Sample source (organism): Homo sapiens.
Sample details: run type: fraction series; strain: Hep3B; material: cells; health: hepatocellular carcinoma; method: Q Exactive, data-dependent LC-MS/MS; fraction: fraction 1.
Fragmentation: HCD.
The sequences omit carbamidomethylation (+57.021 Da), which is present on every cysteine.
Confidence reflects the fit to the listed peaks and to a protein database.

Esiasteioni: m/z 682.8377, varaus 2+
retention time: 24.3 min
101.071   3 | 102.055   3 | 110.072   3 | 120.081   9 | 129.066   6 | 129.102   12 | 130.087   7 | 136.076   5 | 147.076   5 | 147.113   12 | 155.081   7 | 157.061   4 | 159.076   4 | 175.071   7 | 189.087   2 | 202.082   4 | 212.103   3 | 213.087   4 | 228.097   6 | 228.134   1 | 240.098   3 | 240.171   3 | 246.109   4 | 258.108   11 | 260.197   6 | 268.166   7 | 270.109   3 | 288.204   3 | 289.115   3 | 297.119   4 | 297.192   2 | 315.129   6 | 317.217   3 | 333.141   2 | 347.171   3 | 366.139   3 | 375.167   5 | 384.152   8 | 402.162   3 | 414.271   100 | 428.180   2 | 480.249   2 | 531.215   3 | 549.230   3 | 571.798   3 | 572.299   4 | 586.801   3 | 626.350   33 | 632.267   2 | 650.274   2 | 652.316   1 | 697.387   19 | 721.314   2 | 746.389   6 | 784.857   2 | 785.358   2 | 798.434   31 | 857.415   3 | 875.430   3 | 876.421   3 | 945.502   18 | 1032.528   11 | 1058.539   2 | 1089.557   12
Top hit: SSTGSFTAPDPGLK
Confidence in the match: 99%
Other candidates: none
Elemental formula: C59H93N15O22; Calculated mass: 1363.6620 Da; Precursor error: -0.8 ppm; From protein: SURP and G-patch domain-containing protein 1 (SUGP1, Q8IWZ8); Position in protein: 322-335; Residues the ladder does not order: P9-D10
Ion assignments: {"120.08": "immonium F", "129.10": "y1-H2O", "130.09": "y1-NH3", "147.08": "a2", "147.11": "y1", "155.08": "int(PG)", "157.06": "b2-H2O", "159.08": "int(TG)", "175.07": "b2", "189.09": "int(ST)", "213.09": "int(PD)", "228.10": "int(STG-H2O)", "246.11": "int(STG)", "258.11": "b3-H2O", "260.20": "y2", "268.17": "int(PGL)", "270.11": "int(DPG)", "315.13": "b4-H2O", "317.22": "y3", "333.14": "b4", "402.16": "b5-H2O", "414.27": "y4", "549.23": "b6-H2O", "586.80": "y12-H2O++", "626.35": "y6", "650.27": "b7-H2O", "697.39": "y7", "721.31": "b8-H2O", "798.43": "y8", "945.50": "y9", "1032.53": "y10", "1089.56": "y11"}